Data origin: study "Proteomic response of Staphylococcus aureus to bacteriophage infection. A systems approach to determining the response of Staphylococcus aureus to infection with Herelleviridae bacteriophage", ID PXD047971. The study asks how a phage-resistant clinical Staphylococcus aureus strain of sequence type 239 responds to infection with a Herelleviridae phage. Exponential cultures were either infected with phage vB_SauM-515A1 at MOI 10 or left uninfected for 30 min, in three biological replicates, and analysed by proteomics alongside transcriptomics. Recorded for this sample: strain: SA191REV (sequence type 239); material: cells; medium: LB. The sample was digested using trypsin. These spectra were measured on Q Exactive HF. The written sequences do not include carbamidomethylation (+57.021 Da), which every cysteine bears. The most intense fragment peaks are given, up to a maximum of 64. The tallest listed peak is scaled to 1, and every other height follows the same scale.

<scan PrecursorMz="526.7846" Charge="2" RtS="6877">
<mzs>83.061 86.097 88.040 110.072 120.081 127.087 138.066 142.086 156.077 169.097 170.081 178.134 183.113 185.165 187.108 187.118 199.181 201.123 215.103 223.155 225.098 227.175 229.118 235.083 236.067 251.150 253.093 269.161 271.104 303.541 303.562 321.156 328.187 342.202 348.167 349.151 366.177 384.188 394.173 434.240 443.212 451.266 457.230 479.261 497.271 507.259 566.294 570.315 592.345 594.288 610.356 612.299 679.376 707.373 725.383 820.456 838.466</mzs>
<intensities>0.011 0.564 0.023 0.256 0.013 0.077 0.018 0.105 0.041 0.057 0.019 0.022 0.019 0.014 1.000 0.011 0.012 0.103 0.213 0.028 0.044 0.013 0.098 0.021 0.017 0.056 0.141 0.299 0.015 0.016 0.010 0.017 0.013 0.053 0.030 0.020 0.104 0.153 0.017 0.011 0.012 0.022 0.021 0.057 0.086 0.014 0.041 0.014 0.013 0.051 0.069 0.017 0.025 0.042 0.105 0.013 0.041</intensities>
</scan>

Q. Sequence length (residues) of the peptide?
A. Residue count: 9.

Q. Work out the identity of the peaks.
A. 269.161 y2, 384.188 y3, 497.271 y4, 610.356 y5, 725.383 y6, 838.466 y7, 215.103 b2, 328.187 b3, 443.212 b4, 251.150 y2-H2O, 366.177 y3-H2O, 479.261 y4-H2O, 592.345 y5-H2O, 707.373 y6-H2O, 820.456 y7-H2O, 88.040 a1, 187.108 a2, 199.181 IL-CO internal, 201.123 ID-CO internal, 225.098 DH-CO internal, 227.175 IL internal, 229.118 ID internal, 253.093 DH internal, 342.202 IDI internal, 457.230 DILD internal, 86.097 immonium L/I, 110.072 immonium H

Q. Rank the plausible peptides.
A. DVIDILDHL
Probability: 0.99

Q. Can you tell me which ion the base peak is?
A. mz=187.108; ion=a2; description=the first 2 residues (DV), charge 1+, minus CO

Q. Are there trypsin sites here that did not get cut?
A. No missed cleavages.